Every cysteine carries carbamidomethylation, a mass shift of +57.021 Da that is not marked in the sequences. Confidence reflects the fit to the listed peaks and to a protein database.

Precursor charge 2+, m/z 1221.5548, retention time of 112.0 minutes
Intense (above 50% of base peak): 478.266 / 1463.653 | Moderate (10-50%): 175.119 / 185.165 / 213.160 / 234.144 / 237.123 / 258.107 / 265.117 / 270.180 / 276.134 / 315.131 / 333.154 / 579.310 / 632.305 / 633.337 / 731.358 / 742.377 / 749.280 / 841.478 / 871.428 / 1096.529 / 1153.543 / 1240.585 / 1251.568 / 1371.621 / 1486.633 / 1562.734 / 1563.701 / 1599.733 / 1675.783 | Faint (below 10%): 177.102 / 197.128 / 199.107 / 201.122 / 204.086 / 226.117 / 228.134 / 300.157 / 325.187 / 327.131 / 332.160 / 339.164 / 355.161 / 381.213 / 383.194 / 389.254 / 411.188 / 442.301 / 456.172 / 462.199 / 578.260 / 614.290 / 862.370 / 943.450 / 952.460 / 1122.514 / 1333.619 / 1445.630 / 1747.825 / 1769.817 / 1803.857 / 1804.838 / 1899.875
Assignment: TYMDQGALVPDELTCDLVMDR
Confidence: 0.90
Lower-ranked matches: -
Modified residues: only the fixed ones; Matched intensity: 33%; Bond coverage: 9 of 20; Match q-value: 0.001; Neutral mass: 2441.095 Da; Order not fixed by the main ion series: T1-Y2, M3-Q5, G6-A7, P10-D11, L13-D16, L17-D20
Fragment assignments:
y12	1463.653
y1	175.119
y5	633.337
y13	1562.734
y10	1251.568
a2	237.123
b2	265.117
b7-H2O	749.280
y14	1675.783
y16	1803.857
y12-H2O	1445.630
y9	1122.514
b8-H2O	862.370

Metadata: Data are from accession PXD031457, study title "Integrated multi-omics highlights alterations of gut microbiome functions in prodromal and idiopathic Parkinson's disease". Sample conditions: organism: human gut metagenome; material: feces. Digested with trypsin. The experiment used Q Exactive HF as its mass spectrometer.